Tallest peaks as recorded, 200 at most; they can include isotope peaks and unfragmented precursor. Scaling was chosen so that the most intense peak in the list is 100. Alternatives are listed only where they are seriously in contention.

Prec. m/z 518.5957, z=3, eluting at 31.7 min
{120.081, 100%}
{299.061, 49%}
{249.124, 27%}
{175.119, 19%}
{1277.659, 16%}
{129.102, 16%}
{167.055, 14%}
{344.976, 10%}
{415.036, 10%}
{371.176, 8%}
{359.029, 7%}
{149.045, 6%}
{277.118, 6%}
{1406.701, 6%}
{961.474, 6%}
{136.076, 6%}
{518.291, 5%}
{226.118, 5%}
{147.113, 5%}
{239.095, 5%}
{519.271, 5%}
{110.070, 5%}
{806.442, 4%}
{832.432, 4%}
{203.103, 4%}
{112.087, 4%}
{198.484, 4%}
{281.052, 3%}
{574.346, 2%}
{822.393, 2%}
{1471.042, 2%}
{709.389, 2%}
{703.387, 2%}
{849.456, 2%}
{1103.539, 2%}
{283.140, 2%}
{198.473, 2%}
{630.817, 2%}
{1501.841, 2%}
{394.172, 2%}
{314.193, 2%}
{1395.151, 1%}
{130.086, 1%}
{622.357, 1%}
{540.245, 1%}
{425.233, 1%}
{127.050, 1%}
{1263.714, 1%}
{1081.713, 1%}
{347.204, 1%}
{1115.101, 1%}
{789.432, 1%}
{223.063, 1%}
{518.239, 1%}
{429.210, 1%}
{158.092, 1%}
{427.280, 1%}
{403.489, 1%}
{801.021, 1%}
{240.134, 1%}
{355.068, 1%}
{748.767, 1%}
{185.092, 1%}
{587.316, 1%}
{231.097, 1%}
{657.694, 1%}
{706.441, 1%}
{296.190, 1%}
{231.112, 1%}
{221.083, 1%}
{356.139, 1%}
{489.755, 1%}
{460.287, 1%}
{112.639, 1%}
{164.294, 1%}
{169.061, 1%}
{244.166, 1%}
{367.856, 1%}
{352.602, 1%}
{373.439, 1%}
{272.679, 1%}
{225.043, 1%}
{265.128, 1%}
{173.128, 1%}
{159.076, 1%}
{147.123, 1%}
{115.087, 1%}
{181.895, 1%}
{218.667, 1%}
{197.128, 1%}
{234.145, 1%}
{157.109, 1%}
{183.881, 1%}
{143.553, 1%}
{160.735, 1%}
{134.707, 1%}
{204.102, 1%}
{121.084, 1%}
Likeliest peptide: FEGNKEEEFIRR (high, 90%)
Modifications: none; Chemical formula: C68H104N20O22; Calculated mass: 1552.7634 Da; Share of listed intensity explained: 47%; Precursor neutral mass: 1552.765 Da
Annotated peaks:
m/z 120.081: imm(F)
m/z 249.124: a2
m/z 175.119: y1
m/z 1277.659: y10
m/z 277.118: b2
m/z 1406.701: y11
m/z 961.474: y7-NH3
m/z 832.432: y6-NH3
m/z 112.087: imm(R-NH3)
m/z 574.346: y4-NH3
m/z 703.387: y5-NH3
m/z 849.456: y6
m/z 630.817: y10-NH3 2+
m/z 314.193: y2-NH3
m/z 425.233: y6 2+
m/z 429.210: internal EGNK
m/z 158.092: y1-NH3
m/z 427.280: y3-NH3
m/z 296.190: y4 2+
m/z 489.755: y7 2+
m/z 157.109: y1-H2O
m/z 121.084: imm(F) 13C

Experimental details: The origin of the sample is Schistosoma mansoni. Recorded for this sample: material: esophageal fragment; time: adult, 45 days after mouse infection. The proteins had been digested by trypsin.